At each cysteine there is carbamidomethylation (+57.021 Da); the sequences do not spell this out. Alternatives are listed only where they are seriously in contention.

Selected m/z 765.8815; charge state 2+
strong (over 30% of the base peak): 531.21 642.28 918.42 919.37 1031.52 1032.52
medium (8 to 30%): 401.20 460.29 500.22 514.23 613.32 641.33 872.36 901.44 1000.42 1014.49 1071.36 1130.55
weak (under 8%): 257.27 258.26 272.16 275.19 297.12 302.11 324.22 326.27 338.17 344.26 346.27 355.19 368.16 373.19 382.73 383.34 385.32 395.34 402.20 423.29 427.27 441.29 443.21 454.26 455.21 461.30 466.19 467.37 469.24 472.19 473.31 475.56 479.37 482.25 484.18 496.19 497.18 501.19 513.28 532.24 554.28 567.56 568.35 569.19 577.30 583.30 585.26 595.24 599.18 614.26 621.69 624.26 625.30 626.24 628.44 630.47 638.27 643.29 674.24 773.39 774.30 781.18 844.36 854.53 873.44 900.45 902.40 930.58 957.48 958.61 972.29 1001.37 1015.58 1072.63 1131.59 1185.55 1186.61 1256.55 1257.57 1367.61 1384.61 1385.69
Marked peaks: b3 = 272.16 | y2 = 275.19 | y3 = 346.27 | a4 = 373.19 | b4 = 401.20 | b4 isotope = 402.20 | y4-NH3 = 443.21 | y4 = 460.29 | y4 isotope = 461.30 | a5 = 472.19 | b5-H2O = 482.25 | b5 = 500.22 | b5 isotope = 501.19 | y5-H2O = 513.28 | y5-NH3 = 514.23 | y5 = 531.21 | y5 isotope = 532.24 | a6 = 585.26 | b6-H2O = 595.24 | b6 = 613.32 | b6 isotope = 614.26 | y6-H2O = 641.33 | y6-NH3 = 642.28 | y6-NH3 isotope = 643.29 | b7 = 773.39 | b7 isotope = 774.30 | a8 = 844.36 | b8 = 872.36 | b8 isotope = 873.44 | y8-H2O = 900.45 | y8-NH3 = 901.44 | y8-NH3 isotope = 902.40 | y8 = 918.42 | y8 isotope = 919.37 | b9 = 1000.42 | b9 isotope = 1001.37 | y9-NH3 = 1014.49 | y9-NH3 isotope = 1015.58 | y9 = 1031.52 | y9 isotope = 1032.52 | b10 = 1071.36 | y10 = 1130.55 | y10 isotope = 1131.59 | b11 = 1185.55 | b11 isotope = 1186.61 | b12 = 1256.55 | b12 isotope = 1257.57 | b13-NH3 = 1367.61 | b13 = 1384.61 | b13 isotope = 1385.69
Plausible peptides:
- VGDEVLCVQANAQK [high]
Modifications: only the fixed ones | Molecular formula: C63H107N19O23S | Error: -1.5 ppm | Matched intensity: 81% | Bonds covered: 11 of 13 | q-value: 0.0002 | Observed mass: 1529.748 Da

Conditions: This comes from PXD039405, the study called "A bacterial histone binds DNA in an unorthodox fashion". Experimental condition: organism: Bdellovibrio bacteriovorus; material: cells; extract: sucrose gradient top fraction (soluble cytosolic proteins); method: LTQ Orbitrap Velos, CID, 120 min stepped gradient. Enzyme used for proteolysis: trypsin. Fragmentation = CID. Fragment masses are of low resolution, good to about 0.5 m/z.